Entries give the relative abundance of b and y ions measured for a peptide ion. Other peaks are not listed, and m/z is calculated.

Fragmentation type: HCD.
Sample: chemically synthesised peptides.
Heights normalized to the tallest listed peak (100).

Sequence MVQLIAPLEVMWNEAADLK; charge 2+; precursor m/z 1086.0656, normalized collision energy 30
m/z=147.113, I=4 y1
m/z=231.116, I=10 b2
m/z=260.197, I=9 y2
m/z=359.175, I=100 b3
m/z=375.224, I=4 y3
m/z=446.261, I=4 y4
m/z=472.259, I=52 b4
m/z=517.298, I=7 y5
m/z=585.343, I=13 b5
m/z=646.341, I=7 y6
m/z=656.380, I=6 b6
m/z=758.379, I=2 y13++
m/z=760.384, I=16 y7
m/z=946.463, I=18 y8
m/z=1077.503, I=15 y9
m/z=1176.572, I=8 y10
m/z=1305.614, I=7 y11
m/z=1418.698, I=2 y12
m/z=1515.751, I=60 y13
m/z=1586.788, I=32 y14
m/z=1699.872, I=7 y15

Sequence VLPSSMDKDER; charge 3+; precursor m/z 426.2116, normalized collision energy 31
m/z=175.119, I=34 y1
m/z=213.160, I=21 b2
m/z=274.145, I=1 y4++
m/z=304.162, I=100 y2
m/z=331.659, I=1 y5++
m/z=397.179, I=7 y6++
m/z=419.188, I=15 y3
m/z=440.695, I=25 y7++
m/z=484.211, I=46 y8++
m/z=532.737, I=50 y9++
m/z=547.283, I=24 y4
m/z=589.280, I=2 y10++
m/z=662.310, I=25 y5
m/z=793.351, I=17 y6
m/z=880.383, I=37 y7
m/z=967.415, I=59 y8

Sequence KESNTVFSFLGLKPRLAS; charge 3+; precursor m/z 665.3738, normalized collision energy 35
m/z=177.087, I=1 y2
m/z=258.145, I=7 b2
m/z=330.172, I=5 b6++
m/z=336.214, I=5 y6++
m/z=345.177, I=3 b3
m/z=421.266, I=15 y8++
m/z=446.272, I=3 y4
m/z=447.222, I=5 b8++
m/z=459.220, I=2 b4
m/z=477.808, I=12 y9++
m/z=543.325, I=89 y5
m/z=551.343, I=6 y10++
m/z=560.267, I=10 b5
m/z=594.859, I=7 y11++
m/z=659.336, I=20 b6
m/z=668.393, I=14 y12++
m/z=671.420, I=36 y6
m/z=717.927, I=7 y13++
m/z=768.451, I=5 y14++
m/z=784.504, I=19 y7
m/z=806.404, I=9 b7
m/z=825.472, I=4 y15++
m/z=841.525, I=100 y8
m/z=868.988, I=13 y16++
m/z=893.436, I=15 b8
m/z=933.510, I=12 y17++
m/z=954.609, I=30 y9
m/z=1040.505, I=13 b9
m/z=1101.678, I=12 y10
m/z=1188.710, I=16 y11
m/z=1210.610, I=3 b11
m/z=1335.778, I=15 y12
m/z=1434.847, I=2 y13

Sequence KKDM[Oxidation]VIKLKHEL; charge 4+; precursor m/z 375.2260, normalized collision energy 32
m/z=129.102, I=100 b2++
m/z=132.102, I=33 y1
m/z=257.197, I=1 b2
m/z=320.195, I=5 y5++
m/z=372.224, I=6 b3
m/z=376.227, I=3 y9+++
m/z=384.242, I=22 y6++
m/z=398.203, I=27 y3
m/z=414.569, I=2 y10+++
m/z=430.257, I=11 b7++
m/z=440.784, I=21 y7++
m/z=456.267, I=2 b11+++
m/z=457.267, I=17 y11+++
m/z=486.799, I=4 b8++
m/z=490.319, I=10 y8++
m/z=526.298, I=23 y4
m/z=618.328, I=5 b5
m/z=621.350, I=7 y10++
m/z=639.382, I=20 y5
m/z=731.412, I=4 b6
m/z=767.477, I=20 y6
m/z=880.561, I=3 y7
m/z=972.591, I=2 b8

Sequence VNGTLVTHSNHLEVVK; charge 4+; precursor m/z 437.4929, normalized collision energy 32
m/z=147.113, I=51 y1
m/z=173.128, I=4 y3++
m/z=214.119, I=19 b2
m/z=246.181, I=35 y2
m/z=345.250, I=21 y3
m/z=354.861, I=4 y9+++
m/z=362.721, I=4 y6++
m/z=388.544, I=5 y10+++
m/z=421.567, I=5 y11+++
m/z=459.261, I=7 y12+++
m/z=463.259, I=9 y8++
m/z=474.292, I=21 y4
m/z=492.944, I=3 y13+++
m/z=531.788, I=60 y9++
m/z=582.312, I=100 y10++
m/z=587.376, I=17 y5
m/z=631.846, I=62 y11++
m/z=688.388, I=51 y12++
m/z=701.857, I=2 b13++
m/z=724.435, I=10 y6
m/z=738.912, I=9 y13++
m/z=767.423, I=10 y14++
m/z=838.478, I=11 y7
m/z=925.510, I=39 y8
m/z=1062.569, I=9 y9
m/z=1163.617, I=10 y10

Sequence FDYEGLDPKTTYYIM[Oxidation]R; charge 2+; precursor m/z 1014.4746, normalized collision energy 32
m/z=175.119, I=13 y1
m/z=263.103, I=28 b2
m/z=426.166, I=22 b3
m/z=435.238, I=4 y3
m/z=546.281, I=4 y8++
m/z=555.209, I=19 b4
m/z=594.808, I=24 y9++
m/z=598.302, I=5 y4
m/z=612.230, I=12 b5
m/z=725.314, I=12 b6
m/z=737.374, I=14 y12++
m/z=761.365, I=4 y5
m/z=840.341, I=31 b7
m/z=862.413, I=14 y6
m/z=883.427, I=18 y14++
m/z=963.460, I=19 y7
m/z=1188.608, I=100 y9
m/z=1303.635, I=13 y10

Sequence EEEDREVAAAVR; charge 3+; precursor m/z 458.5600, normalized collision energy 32
m/z=175.119, I=33 y1
m/z=208.634, I=1 y4++
m/z=244.153, I=1 y5++
m/z=259.092, I=3 b2
m/z=274.187, I=12 y2
m/z=345.224, I=43 y3
m/z=416.262, I=82 y4
m/z=436.259, I=18 y8++
m/z=487.299, I=100 y5
m/z=493.773, I=27 y9++
m/z=558.294, I=60 y10++
m/z=586.367, I=7 y6
m/z=622.815, I=21 y11++
m/z=715.410, I=4 y7
m/z=788.306, I=4 b6

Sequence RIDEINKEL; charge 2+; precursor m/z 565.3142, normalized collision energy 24
m/z=132.102, I=1 y1
m/z=261.145, I=5 y2
m/z=385.219, I=8 b3
m/z=389.239, I=5 y3
m/z=435.246, I=6 b7++
m/z=499.767, I=100 b8++
m/z=503.282, I=3 y4
m/z=514.262, I=7 b4
m/z=627.346, I=20 b5
m/z=741.389, I=30 b6
m/z=745.409, I=4 y6
m/z=869.484, I=31 b7

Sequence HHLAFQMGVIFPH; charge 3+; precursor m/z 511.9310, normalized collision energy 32
m/z=156.077, I=46 y1
m/z=253.130, I=100 y2
m/z=275.125, I=25 b2
m/z=303.661, I=8 b5++
m/z=367.690, I=19 b6++
m/z=388.209, I=11 b3
m/z=400.198, I=14 y3
m/z=459.246, I=55 b4
m/z=513.282, I=13 y4
m/z=606.315, I=36 b5
m/z=669.372, I=22 y6
m/z=734.373, I=37 b6
m/z=922.435, I=13 b8

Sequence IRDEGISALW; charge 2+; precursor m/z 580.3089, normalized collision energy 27
m/z=205.097, I=65 y1
m/z=270.192, I=1 b2
m/z=318.181, I=22 y2
m/z=385.219, I=1 b3
m/z=386.203, I=3 b7++
m/z=421.722, I=7 b8++
m/z=476.250, I=2 y4
m/z=478.264, I=1 b9++
m/z=514.262, I=2 b4
m/z=684.367, I=10 b6
m/z=771.400, I=7 b7
m/z=842.437, I=72 b8
m/z=955.521, I=100 b9
m/z=1046.526, I=6 y9

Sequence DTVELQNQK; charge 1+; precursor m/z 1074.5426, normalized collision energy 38
m/z=147.113, I=13 y1
m/z=217.082, I=73 b2
m/z=275.171, I=23 y2
m/z=316.150, I=59 b3
m/z=389.214, I=49 y3
m/z=445.193, I=100 b4
m/z=517.273, I=17 y4
m/z=558.277, I=14 b5
m/z=630.357, I=20 y5

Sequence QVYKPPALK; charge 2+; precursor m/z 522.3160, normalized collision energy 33
m/z=147.113, I=45 y1
m/z=228.134, I=10 b2
m/z=260.197, I=10 y2
m/z=331.234, I=3 y3
m/z=408.753, I=3 y7++
m/z=428.287, I=9 y4
m/z=449.263, I=4 b8++
m/z=525.340, I=100 y5
m/z=653.434, I=12 y6
m/z=784.435, I=4 b7
m/z=816.498, I=37 y7

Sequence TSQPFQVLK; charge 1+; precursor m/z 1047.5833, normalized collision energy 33
m/z=147.113, I=15 y1
m/z=189.087, I=2 b2
m/z=260.197, I=6 y2
m/z=317.146, I=12 b3
m/z=359.265, I=11 y3
m/z=414.198, I=8 b4
m/z=487.324, I=22 y4
m/z=561.267, I=12 b5
m/z=634.392, I=4 y5
m/z=689.325, I=18 b6
m/z=731.445, I=100 y6
m/z=788.394, I=23 b7
m/z=859.504, I=3 y7
m/z=901.478, I=4 b8
m/z=946.536, I=2 y8

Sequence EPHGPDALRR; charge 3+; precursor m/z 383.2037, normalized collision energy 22
m/z=175.119, I=6 y1
m/z=222.656, I=1 y3++
m/z=227.103, I=2 b2
m/z=258.174, I=74 y4++
m/z=315.688, I=1 y5++
m/z=331.220, I=1 y2
m/z=364.162, I=3 b3
m/z=364.214, I=13 y6++
m/z=392.725, I=100 y7++
m/z=461.254, I=56 y8++
m/z=487.246, I=3 b9++
m/z=509.781, I=3 y9++
m/z=515.341, I=1 y4
m/z=633.263, I=1 b6